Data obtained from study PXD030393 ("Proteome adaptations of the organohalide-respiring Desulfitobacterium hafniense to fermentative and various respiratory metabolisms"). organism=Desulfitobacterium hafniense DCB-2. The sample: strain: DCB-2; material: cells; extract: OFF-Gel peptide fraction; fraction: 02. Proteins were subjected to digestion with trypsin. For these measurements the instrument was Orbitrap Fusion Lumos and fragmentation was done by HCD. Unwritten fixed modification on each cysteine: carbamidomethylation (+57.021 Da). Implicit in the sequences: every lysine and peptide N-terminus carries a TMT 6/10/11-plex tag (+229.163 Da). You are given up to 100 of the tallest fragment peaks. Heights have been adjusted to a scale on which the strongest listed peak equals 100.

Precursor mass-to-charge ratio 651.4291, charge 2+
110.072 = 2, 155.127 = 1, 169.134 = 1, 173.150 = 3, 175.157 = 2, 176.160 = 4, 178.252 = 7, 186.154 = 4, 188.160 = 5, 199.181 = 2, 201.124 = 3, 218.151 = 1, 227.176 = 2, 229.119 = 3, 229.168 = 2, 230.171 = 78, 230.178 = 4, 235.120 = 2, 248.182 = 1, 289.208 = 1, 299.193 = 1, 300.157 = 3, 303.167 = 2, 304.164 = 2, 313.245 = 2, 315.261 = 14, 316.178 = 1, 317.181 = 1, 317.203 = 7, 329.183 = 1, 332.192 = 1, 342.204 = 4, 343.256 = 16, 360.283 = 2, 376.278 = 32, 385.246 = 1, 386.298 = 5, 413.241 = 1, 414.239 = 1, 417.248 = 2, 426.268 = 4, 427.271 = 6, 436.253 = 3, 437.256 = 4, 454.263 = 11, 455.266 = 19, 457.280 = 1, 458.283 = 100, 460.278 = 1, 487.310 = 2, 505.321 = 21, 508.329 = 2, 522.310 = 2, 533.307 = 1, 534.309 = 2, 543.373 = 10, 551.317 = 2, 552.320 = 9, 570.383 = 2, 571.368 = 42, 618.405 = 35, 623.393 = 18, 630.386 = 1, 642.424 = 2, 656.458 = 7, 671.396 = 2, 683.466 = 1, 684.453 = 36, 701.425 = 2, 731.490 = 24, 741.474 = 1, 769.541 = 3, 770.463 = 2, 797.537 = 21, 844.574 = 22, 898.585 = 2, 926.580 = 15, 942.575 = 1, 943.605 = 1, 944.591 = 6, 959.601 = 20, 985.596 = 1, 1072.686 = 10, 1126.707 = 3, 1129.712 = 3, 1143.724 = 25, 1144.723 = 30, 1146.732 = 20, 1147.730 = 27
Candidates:
* LDIILEK: very strong
Mods: only the fixed ones; Formula: C55[13C]8H110N10[15N]2O16; Calculated mass: 1300.8372 Da; Precursor error: +5.0 ppm; From protein: Uncharacterized protein (Dhaf_2216, B8FSN8); Protein positions: 4-10; Species: Desulfitobacterium hafniense; Neutral mass: 1300.844 Da; Order not fixed by the main ion series: none
Ions assigned: 199.181 internal II-CO, 201.124 internal DI-CO, 227.176 internal II, 229.119 internal DI, 230.171 intact tag, 315.261 a1+, 342.204 internal DII, 343.256 b1+, 376.278 y1+, 458.283 b2+, 487.310 y2-H2O+, 505.321 y2+, 543.373 a3+, 571.368 b3+, 618.405 y3+, 642.424 prec-H2O++, 656.458 a4+, 684.453 b4+, 731.490 y4+, 769.541 a5+, 797.537 b5+, 844.574 y5+, 898.585 a6+, 926.580 b6+, 942.575 y6-NH3+, 959.601 y6+